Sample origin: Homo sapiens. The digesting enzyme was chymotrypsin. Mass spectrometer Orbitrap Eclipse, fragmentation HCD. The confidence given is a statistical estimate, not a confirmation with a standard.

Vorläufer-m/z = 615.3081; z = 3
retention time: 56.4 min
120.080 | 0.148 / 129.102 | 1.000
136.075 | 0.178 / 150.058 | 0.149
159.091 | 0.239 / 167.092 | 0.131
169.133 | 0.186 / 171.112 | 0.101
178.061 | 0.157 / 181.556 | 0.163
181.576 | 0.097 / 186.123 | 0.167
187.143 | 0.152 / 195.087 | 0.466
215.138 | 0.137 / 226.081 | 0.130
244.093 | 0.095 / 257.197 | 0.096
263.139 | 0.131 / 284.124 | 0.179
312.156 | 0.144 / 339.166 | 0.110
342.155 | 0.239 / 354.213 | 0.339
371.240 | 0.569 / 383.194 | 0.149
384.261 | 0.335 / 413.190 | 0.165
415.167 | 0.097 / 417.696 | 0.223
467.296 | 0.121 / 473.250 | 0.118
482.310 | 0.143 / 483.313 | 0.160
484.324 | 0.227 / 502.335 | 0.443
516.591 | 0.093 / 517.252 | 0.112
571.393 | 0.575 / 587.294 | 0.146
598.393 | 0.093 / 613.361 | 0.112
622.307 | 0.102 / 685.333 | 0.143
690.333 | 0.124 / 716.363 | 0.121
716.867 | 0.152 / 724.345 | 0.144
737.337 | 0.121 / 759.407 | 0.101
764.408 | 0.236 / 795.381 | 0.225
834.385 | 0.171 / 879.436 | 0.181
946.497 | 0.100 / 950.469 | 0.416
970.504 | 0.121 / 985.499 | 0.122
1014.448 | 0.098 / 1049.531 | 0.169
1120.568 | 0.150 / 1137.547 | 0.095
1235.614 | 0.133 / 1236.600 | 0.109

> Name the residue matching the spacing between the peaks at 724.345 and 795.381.
A difference of 71.036 is observed; it matches alanine (A), residue mass 71.037.

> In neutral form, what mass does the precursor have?
Using (m/z − 1.00728) × 3, the mass is 1842.902 Da.

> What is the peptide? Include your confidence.
GHFAPVDAVADQRAKDF - 99%

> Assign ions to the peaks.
{"immonium F": 120.080, "a2": 167.092, "b2": 195.087, "int. PVD": 312.156, "b3": 342.155, "int. APVD": 383.194, "b4": 413.190, "y13^2": 716.363, "y13^2 M+1": 716.867, "b7": 724.345, "y6": 764.408, "b8": 795.381, "y7": 879.436, "y8": 950.469, "y9": 1049.531, "y10": 1120.568, "y11": 1235.614}

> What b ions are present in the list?
b2, b3, b4, b7 and b8.

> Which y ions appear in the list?
y6, y7, y8, y9, y10, y11 and y13.